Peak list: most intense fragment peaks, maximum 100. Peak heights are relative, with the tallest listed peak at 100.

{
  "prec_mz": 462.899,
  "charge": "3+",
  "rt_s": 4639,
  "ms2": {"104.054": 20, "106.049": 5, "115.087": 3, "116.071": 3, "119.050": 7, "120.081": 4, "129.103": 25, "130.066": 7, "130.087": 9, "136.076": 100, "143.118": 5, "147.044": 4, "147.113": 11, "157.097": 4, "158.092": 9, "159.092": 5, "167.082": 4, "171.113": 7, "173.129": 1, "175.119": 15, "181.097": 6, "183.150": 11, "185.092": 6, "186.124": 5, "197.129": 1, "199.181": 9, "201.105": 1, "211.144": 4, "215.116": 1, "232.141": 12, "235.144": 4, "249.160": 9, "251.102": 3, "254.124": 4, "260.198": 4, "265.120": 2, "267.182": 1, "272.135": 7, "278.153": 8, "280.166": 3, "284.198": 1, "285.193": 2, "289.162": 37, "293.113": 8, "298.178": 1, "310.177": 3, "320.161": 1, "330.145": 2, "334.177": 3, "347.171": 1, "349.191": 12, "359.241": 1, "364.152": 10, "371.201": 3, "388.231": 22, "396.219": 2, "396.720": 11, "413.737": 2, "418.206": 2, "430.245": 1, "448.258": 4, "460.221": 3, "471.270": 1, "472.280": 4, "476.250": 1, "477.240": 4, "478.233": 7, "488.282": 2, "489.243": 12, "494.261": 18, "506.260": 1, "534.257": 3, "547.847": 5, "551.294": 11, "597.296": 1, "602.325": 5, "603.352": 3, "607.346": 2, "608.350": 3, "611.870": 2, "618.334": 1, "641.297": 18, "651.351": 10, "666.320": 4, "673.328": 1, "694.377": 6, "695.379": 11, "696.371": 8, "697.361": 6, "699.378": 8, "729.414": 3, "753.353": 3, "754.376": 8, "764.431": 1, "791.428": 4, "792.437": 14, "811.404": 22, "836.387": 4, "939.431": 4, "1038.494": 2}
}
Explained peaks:
m/z 136.076: imm Y
m/z 289.162: y3
m/z 388.231: y4
m/z 175.119: y1
m/z 232.141: y2
m/z 349.191: b3
m/z 551.294: y5
m/z 158.092: y1-17
m/z 272.135: y3-17
m/z 159.092: imm W
m/z 939.431: y8
m/z 666.320: y6
m/z 836.387: b7
m/z 448.258: b4
m/z 753.353: y7
m/z 371.201: y4-17
m/z 285.193: int GKV
m/z 1038.494: y9
m/z 471.270: int GKVW
m/z 215.116: y2-17
m/z 430.245: b4-18
m/z 320.161: int YVG
Proposed sequence: YGKVWSDYVGGR
How sure: 99%
Lower-ranked matches: none
Formula: C64H91N17O18; Calculated monoisotopic mass: 1385.6728 Da; Protein: Zymogen granule membrane protein 16 (ZG16, O60844); Position in protein: 68-79; Taxon: Homo sapiens; Measured neutral mass: 1385.675 Da; Residues the ladder does not order: Y1-K3

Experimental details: The analysed material came from Homo sapiens. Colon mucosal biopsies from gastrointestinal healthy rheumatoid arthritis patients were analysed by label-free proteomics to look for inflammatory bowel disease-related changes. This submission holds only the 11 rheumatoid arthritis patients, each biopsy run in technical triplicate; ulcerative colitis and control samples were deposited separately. Recorded for this sample: material: colon mucosa biopsy; clinical group: rheumatoid arthritis, gastrointestinal healthy; method: label-free LC-MS/MS, Q Exactive Plus, positive DDA. Peptides were produced with trypsin as the protease. The method of fragmentation was HCD.